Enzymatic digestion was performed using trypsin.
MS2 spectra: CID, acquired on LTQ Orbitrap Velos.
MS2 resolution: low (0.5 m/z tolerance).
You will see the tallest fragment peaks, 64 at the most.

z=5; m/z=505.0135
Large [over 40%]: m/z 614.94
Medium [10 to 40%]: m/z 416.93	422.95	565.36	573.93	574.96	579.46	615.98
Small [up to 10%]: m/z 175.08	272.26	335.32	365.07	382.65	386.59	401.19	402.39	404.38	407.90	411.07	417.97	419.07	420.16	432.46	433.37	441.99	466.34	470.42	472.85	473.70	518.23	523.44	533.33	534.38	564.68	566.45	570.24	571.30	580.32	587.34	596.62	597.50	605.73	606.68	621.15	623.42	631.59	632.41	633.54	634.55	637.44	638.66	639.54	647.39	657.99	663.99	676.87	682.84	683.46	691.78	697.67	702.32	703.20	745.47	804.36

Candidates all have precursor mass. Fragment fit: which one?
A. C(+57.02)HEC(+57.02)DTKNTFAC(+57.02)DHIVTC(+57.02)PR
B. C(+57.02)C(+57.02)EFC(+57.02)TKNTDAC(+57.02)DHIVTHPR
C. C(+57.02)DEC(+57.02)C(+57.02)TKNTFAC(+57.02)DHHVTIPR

A, C(+57.02)HEC(+57.02)DTKNTFAC(+57.02)DHIVTC(+57.02)PR. The b and y ion matches total 21 for A, 6 for B and 7 for C.

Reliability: 99%
Peak assignments: 272.26 is y2; 533.33 is y4; 632.41 is y5; 745.47 is y6; 579.46 is y9²⁺; 614.94 is y10²⁺; 587.34 is b4; 702.32 is b5; 573.93 is b9²⁺ or y14³⁺; 703.20 is b5 iso1